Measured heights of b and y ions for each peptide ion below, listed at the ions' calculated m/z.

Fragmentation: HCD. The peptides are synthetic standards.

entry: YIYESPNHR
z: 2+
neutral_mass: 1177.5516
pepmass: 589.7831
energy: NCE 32
mz_values: [175.119, 277.155, 305.656, 312.178, 370.178, 440.218, 451.709, 508.251, 523.274, 610.306, 739.348, 902.411, 1015.496]
intensity_values: [7.00, 25.00, 6.00, 2.00, 1.00, 4.00, 15.00, 4.00, 21.00, 40.99, 32.01, 100.00, 5.00]
ann: ["y1", "b2", "y5(2+)", "y2", "y6(2+)", "b3", "y7(2+)", "y8(2+)", "y4", "y5", "y6", "y7", "y8"]

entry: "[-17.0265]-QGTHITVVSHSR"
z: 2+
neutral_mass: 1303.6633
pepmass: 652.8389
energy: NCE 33
mz_values: [175.119, 262.151, 399.210, 407.167, 486.242, 518.288, 520.251, 568.812, 585.310, 621.299, 684.379, 720.367, 785.426, 819.436, 898.510, 906.468]
intensity_values: [7.00, 6.00, 6.00, 83.01, 24.00, 10.00, 28.00, 2.00, 30.00, 12.00, 24.00, 7.00, 100.00, 6.00, 34.01, 2.00]
ann: ["y1", "y2", "y3", "b4", "y4", "y9(2+)", "b5", "y10(2+)", "y5", "b6", "y6", "b7", "y7", "b8", "y8", "b9"]

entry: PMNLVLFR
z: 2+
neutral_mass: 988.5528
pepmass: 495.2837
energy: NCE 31
mz_values: [175.119, 229.101, 322.187, 343.143, 435.271, 456.228, 534.340, 555.296, 647.424, 761.467, 892.507]
intensity_values: [9.00, 22.00, 6.00, 23.00, 18.01, 7.00, 30.00, 2.00, 23.00, 100.00, 56.98]
ann: ["y1", "b2", "y2", "b3", "y3", "b4", "y4", "b5", "y5", "y6", "y7"]

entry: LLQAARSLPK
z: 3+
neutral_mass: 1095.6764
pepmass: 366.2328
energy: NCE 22
mz_values: [227.175, 244.166, 336.214, 371.732, 435.761, 492.303, 671.420, 740.441, 742.457]
intensity_values: [10.00, 9.00, 1.00, 11.00, 100.00, 64.01, 2.00, 4.00, 4.00]
ann: ["b2", "y2", "y6(2+)", "y7(2+)", "y8(2+)", "y9(2+)", "y6", "b7", "y7"]

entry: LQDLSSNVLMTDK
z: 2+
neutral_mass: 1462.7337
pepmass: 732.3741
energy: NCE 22
mz_values: [147.113, 242.150, 262.140, 357.177, 363.187, 470.261, 494.228, 557.293, 607.312, 675.832, 820.423, 857.436, 907.455, 970.520, 994.487, 1101.561, 1107.571, 1222.598]
intensity_values: [3.00, 54.00, 4.00, 33.01, 14.00, 15.00, 16.00, 7.00, 14.00, 15.00, 4.00, 4.00, 23.00, 6.00, 48.00, 5.00, 20.00, 100.00]
ann: ["y1", "b2", "y2", "b3", "y3", "b4", "y4", "b5", "y5", "y12(2+)", "y7", "b8", "y8", "b9", "y9", "b10", "y10", "y11"]

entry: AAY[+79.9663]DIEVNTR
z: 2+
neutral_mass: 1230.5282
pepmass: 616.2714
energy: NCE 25
mz_values: [143.081, 175.119, 276.167, 386.111, 390.210, 489.278, 501.138, 545.234, 580.753, 614.222, 618.321, 731.405, 743.265, 842.333, 846.432, 956.376, 1089.461, 1160.498]
intensity_values: [27.00, 5.00, 9.00, 32.01, 43.99, 49.00, 54.00, 4.00, 33.01, 21.00, 100.00, 30.00, 15.00, 7.00, 39.99, 1.00, 54.98, 1.00]
ann: ["b2", "y1", "y2", "b3", "y3", "y4", "b4", "y8(2+)", "y9(2+)", "b5", "y5", "y6", "b6", "b7", "y7", "b8", "y8", "y9"]

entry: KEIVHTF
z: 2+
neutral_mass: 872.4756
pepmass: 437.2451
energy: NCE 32
mz_values: [166.086, 258.145, 267.134, 304.182, 354.706, 371.229, 404.193, 470.297, 503.261, 607.356, 616.345, 745.388]
intensity_values: [81.98, 24.00, 91.99, 75.98, 34.01, 12.00, 100.00, 62.01, 26.00, 74.02, 36.01, 60.01]
ann: ["y1", "b2", "y2", "b5(2+)", "b6(2+)", "b3", "y3", "b4", "y4", "b5", "y5", "y6"]